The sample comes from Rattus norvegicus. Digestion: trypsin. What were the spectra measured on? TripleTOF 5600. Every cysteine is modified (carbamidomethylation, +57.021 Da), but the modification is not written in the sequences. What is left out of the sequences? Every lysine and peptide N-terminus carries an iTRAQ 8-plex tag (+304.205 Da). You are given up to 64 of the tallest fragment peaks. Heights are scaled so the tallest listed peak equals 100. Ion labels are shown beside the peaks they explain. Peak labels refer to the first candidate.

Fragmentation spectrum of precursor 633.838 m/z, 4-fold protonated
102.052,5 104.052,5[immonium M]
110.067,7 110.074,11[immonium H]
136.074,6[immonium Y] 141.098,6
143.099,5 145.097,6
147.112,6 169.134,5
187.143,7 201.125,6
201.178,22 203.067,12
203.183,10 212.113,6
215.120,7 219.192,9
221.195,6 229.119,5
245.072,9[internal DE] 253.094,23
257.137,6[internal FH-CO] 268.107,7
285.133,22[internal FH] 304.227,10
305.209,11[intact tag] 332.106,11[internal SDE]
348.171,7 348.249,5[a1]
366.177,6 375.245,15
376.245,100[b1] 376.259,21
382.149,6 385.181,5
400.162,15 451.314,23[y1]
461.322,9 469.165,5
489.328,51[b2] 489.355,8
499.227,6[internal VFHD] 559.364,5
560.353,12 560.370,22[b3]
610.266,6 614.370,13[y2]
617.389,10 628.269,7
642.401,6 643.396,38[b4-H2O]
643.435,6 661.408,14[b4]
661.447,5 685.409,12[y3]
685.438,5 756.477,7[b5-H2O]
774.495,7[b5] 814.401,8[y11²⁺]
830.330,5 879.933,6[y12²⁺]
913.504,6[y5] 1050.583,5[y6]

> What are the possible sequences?
AIATLMSDEVFHDIAYK - very high